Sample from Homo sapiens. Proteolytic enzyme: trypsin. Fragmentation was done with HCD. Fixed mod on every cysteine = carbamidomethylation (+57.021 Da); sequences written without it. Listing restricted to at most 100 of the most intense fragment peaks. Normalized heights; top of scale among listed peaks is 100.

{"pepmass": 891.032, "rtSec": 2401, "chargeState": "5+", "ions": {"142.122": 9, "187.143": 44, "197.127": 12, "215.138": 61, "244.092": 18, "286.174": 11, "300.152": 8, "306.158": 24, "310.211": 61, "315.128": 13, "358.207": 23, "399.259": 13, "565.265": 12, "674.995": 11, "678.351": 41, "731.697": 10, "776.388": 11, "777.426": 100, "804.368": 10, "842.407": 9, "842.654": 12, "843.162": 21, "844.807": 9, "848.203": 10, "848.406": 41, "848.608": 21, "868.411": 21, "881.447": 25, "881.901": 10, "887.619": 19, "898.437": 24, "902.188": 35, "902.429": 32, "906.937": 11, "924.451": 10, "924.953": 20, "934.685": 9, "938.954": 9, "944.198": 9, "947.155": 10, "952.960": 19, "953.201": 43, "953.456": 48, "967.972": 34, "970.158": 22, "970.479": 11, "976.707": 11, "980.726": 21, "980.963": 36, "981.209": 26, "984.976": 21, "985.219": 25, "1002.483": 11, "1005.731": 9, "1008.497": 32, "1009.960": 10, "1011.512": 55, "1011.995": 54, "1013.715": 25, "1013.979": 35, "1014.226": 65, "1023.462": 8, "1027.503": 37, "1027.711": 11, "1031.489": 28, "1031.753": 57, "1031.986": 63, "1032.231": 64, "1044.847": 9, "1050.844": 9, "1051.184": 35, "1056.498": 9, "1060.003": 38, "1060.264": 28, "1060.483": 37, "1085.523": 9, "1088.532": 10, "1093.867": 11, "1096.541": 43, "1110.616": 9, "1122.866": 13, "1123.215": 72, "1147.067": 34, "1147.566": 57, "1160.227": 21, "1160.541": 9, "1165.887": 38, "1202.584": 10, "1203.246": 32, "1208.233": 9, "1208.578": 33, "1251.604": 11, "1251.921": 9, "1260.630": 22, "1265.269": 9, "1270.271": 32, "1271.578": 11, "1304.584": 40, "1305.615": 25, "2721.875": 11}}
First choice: ITIADQGEQQ[Deamidated]SEENASTKNLTGLSSGTEKKPHYMEVLEMR (20%); alternatively ITIADQGEQ[Deamidated]QSEENASTKNLTGLSSGTEKKPHYMEVLEMR (20%); alternatively ITIADQ[Deamidated]GEQQSEENASTKNLTGLSSGTEKKPHYMEVLEMR (20%); alternatively ITIADQGEQQSEEN[Deamidated]ASTKNLTGLSSGTEKKPHYMEVLEMR (20%); alternatively something unlisted (20%)
Observed mass: 4450.124 Da
Assignments, taking the likeliest candidate: y2 306.16 | y6 776.39 | y15++ 924.45 | y16++ 967.97 | y19++ 1096.54 | y20++ 1147.07 | y22++ 1260.63 | y28+++ 1050.84 | y29+++ 1093.87 | y30+++ 1122.87 | y31+++ 1165.89 | y32+++ 1208.58 | y33+++ 1251.60 | y38^5 848.20 | y39^5 868.41 | b2 215.14 | b4 399.26 | b19++ 1023.46 | y17-H2O++ 1002.48 | b2-H2O 197.13 | b3-H2O 310.21 | a2 187.14 | prec-NH3^5 887.62 | internal TIA 286.17 | internal IAD 300.15 | internal ADQ 315.13 | y38^5 isotope 848.41 | y38^5 2nd isotope 848.61 | y15++ isotope 924.95 | y20++ isotope 1147.57